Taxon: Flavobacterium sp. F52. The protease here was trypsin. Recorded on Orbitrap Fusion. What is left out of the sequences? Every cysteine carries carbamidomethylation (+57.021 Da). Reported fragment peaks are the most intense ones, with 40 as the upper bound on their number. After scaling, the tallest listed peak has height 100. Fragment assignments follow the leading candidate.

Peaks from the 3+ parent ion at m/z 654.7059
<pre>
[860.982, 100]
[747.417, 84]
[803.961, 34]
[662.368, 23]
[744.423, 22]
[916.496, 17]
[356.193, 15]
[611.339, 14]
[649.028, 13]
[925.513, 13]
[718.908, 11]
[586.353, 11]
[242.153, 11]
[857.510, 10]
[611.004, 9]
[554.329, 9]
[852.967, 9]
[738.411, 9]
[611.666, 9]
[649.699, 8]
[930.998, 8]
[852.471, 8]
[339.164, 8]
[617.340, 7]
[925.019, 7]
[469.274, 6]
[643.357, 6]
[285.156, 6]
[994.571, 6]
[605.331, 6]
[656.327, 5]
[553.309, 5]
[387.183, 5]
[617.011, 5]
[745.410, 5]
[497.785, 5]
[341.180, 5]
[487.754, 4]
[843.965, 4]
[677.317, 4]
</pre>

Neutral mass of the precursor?
1961.096 Da. Working: subtract the proton mass 1.00728 from the m/z, then multiply by 3.

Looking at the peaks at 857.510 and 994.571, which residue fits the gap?
Observed difference: 137.061. Matching residue: histidine (H). Residue mass: 137.059.

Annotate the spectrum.
586.35 [y5]; 744.42 [y7]; 857.51 [y8]; 994.57 [y9]; 497.79 [y9++]; 554.33 [y10++]; 662.37 [y12++]; 718.91 [y13++]; 747.42 [y14++]; 803.96 [y15++]; 860.98 [y16++]; 925.02 [y17++]; 617.01 [y17+++]; 242.15 [b2]; 356.19 [b3]; 469.27 [b4]; 553.31 [b10++]; 738.41 [y14-H2O++]; 852.47 [y16-NH3++]; 916.50 [y17-NH3++]; 339.16 [b3-NH3]; 649.03 [precursor-NH3+++]; 285.16 [int NLG]; 341.18 [int PDK]; 617.34 [y17+++ isotope]; 852.97 [y16-NH3++ isotope]; 925.51 [y17++ isotope]

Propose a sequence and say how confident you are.
LQNLGITDIHLGTPDKVK
How sure: confident, 99%